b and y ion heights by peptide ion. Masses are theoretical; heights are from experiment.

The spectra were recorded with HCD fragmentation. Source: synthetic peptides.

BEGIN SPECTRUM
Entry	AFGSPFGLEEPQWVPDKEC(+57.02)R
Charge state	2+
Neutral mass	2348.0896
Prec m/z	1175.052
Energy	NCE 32
No. MZ RelativeIntensity ion
1 175.119 81 y1
2 219.113 71 b2
3 276.134 58 b3
4 335.150 164 y2
5 464.192 92 y3
6 592.287 310 y4
7 804.367 999 y6
8 903.435 241 y7
9 993.973 254 y16++
10 1035.478 113 b10
11 1089.515 98 y8
12 1314.626 697 y10
13 1443.669 150 y11
14 1572.711 154 y12
END SPECTRUM

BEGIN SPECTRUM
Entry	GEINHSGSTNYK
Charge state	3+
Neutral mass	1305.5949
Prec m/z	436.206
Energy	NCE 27
No. MZ RelativeIntensity ion
1 147.113 161 y1
2 187.071 338 b2
3 310.176 108 y2
4 447.209 394 y8++
5 504.231 640 y9++
6 560.773 999 y10++
7 669.320 164 y6
8 756.352 329 y7
9 893.411 145 y8
END SPECTRUM

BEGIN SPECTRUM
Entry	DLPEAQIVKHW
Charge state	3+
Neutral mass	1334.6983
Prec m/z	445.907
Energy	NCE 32
No. MZ RelativeIntensity ion
1 205.097 315 y1
2 229.118 326 b2
3 285.163 18 y4++
4 341.705 23 y5++
5 342.156 992 y2
6 405.735 37 y6++
7 441.253 180 y7++
8 470.251 343 y3
9 505.775 264 y8++
10 554.301 999 y9++
11 569.319 362 y4
12 682.404 271 y5
13 810.462 92 y6
14 881.499 413 y7
15 1010.542 221 y8
END SPECTRUM

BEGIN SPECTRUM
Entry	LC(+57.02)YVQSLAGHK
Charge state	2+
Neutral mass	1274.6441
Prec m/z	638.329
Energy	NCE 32
No. MZ RelativeIntensity ion
1 147.113 118 y1
2 274.122 858 b2
3 284.172 127 y2
4 341.193 201 y3
5 412.230 175 y4
6 420.240 32 y8++
7 437.185 265 b3
8 501.772 66 y9++
9 525.314 96 y5
10 536.254 23 b4
11 581.787 247 y10++
12 612.346 404 y6
13 740.405 485 y7
14 839.473 595 y8
15 1002.537 999 y9
16 1162.567 96 y10
END SPECTRUM

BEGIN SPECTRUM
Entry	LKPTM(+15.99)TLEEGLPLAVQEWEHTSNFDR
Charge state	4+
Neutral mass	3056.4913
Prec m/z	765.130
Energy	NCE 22
No. MZ RelativeIntensity ion
1 175.119 11 y1
2 242.186 28 b2
3 401.231 5 b7++
4 465.752 12 b8++
5 530.273 24 b9++
6 558.784 105 b10++
7 587.322 3 b5
8 596.263 17 y9++
9 610.292 822 y15+++
10 615.326 156 b11++
11 638.289 4 y5
12 647.987 6 y16+++
13 660.784 5 y10++
14 663.852 15 b12++
15 688.370 4 b6
16 720.394 12 b13++
17 724.813 23 y11++
18 755.913 35 b14++
19 774.347 75 y12++
20 809.866 118 y13++
21 866.408 55 y14++
22 876.396 5 y7
23 914.934 999 y15++
24 930.496 12 b8
25 939.445 49 y24+++
26 971.476 20 y16++
27 999.987 41 y17++
28 1059.539 11 b9
29 1064.508 25 y18++
30 1116.561 97 b10
31 1129.030 30 y19++
32 1229.645 200 b11
END SPECTRUM

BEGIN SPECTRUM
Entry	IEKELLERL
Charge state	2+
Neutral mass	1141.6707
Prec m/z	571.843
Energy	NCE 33
No. MZ RelativeIntensity ion
1 132.102 33 y1
2 243.134 207 b2
3 288.203 80 y2
4 371.229 55 b3
5 417.246 177 y3
6 450.779 647 y7++
7 500.271 145 b4
8 506.295 260 b8++
9 515.301 247 y8++
10 530.330 352 y4
11 613.356 58 b5
12 643.414 648 y5
13 772.456 999 y6
14 855.482 14 b7
15 900.551 732 y7
16 1011.583 23 b8
17 1029.594 294 y8
END SPECTRUM